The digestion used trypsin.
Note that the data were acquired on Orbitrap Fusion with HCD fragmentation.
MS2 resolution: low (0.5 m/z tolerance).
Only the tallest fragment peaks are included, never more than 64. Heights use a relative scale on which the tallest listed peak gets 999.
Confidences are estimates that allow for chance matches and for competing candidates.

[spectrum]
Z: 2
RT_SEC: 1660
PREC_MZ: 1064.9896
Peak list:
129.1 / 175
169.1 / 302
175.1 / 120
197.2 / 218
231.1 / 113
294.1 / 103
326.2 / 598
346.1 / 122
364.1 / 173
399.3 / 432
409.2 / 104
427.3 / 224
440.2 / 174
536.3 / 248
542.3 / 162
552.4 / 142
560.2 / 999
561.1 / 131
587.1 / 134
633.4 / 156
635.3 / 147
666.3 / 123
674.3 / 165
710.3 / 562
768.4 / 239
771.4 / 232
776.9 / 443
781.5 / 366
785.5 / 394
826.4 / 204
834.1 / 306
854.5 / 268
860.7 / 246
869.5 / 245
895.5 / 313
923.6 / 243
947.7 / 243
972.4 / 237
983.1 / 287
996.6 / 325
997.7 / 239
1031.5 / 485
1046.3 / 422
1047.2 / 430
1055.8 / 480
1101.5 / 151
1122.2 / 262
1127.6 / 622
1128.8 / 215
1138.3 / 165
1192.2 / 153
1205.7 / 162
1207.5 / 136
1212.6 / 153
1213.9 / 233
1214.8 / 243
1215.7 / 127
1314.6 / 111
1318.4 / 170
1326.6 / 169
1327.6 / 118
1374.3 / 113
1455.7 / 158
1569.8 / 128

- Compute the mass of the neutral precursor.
  The value is 2127.965 Da, the product of (m/z − 1.00728) and 2.

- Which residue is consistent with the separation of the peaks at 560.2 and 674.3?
  That is a gap of 114.1, so it matches asparagine (N) (residue mass 114.0).

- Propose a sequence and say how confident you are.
  1. RNQPTLANTSENENPVETD 99%

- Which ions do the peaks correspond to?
  y5 560.2
b6 710.3
parent-H2O++ 1055.8
b3 399.3
y9 1046.3
b14++ 785.5
b7 781.5
b9 996.6
b8 895.5
b15++ 834.1
b9 isotope 997.7
a1 129.1
y3 364.1
b12 1326.6
y6 674.3
b10++ or y5-H2O 542.3
b13 1455.7
b11 1212.6
y5 isotope 561.1
b14 1569.8
y3-H2O 346.1
b12 isotope 1327.6